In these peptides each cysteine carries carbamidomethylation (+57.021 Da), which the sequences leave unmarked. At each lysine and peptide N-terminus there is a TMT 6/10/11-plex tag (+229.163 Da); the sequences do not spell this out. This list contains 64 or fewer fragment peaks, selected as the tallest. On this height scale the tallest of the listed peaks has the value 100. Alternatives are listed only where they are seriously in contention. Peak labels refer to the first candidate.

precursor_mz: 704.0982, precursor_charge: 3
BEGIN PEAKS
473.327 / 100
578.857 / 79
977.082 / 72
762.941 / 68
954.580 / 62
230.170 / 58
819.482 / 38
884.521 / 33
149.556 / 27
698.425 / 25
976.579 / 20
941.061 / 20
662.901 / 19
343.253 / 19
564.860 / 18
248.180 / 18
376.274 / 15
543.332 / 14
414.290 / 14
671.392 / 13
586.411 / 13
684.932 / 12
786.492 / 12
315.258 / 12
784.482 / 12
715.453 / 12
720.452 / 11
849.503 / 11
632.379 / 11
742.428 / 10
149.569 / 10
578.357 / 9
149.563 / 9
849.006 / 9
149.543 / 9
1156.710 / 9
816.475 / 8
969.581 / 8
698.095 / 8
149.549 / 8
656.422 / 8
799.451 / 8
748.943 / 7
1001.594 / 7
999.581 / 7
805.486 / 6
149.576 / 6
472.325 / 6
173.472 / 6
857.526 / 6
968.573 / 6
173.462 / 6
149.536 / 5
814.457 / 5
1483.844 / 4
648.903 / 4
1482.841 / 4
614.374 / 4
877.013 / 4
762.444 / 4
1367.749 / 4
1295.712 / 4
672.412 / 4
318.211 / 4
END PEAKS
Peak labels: 376.274 is y1 +K, 473.327 is y2 +P, 586.411 is y3 +I, 715.453 is y4 +E, 786.492 is y5 +A, 857.526 is y6 +A, 954.580 is y7 +P, 656.422 is y8++ +K, 684.932 is y9++ +G, 720.452 is y10++ +A, 784.482 is y11++ +Q, 849.006 is y12++ +E, 884.521 is y13++ +A, 343.253 is b1 +L, 414.290 is b2 +A, 543.332 is b3 +E, 671.392 is b4 +Q, 742.428 is b5 +A, 799.451 is b6 +G, 1156.710 is b7 +K, 578.857 is b7++, 662.901 is b9++ +PA, 698.425 is b10++ +A, 762.941 is b11++ +E, 819.482 is b12++ +I, 315.258 is a1, 698.095 is prec-H2O+++, 230.170 is whole tag, 849.503 is y12++ isotope
Best hit: LAEQAGKPAAEIPK (0.99)
Modified residues: only the fixed ones; Precursor error: -1.8 ppm; Explained intensity: 67%; Backbone bonds with an ion: 13 of 13; From protein: Small ribosomal subunit protein mS29 (CTHT_0057250, G0SCH5); Protein's organism: Chaetomium thermophilum; Residues whose order the peaks leave open: none

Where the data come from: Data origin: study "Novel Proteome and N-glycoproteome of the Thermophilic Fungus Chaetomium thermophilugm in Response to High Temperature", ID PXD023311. The specimen is from Thermochaetoides thermophila. Experimental condition: strain: CGMCC 3.17990; material: mycelium; medium: CCM medium; time: 3 days growth; temperature: 30, 50 and 55 °C mixed in one TMT set; fraction: 7. The enzyme used for digestion was trypsin. Spectra were recorded on Q Exactive Plus using HCD fragmentation.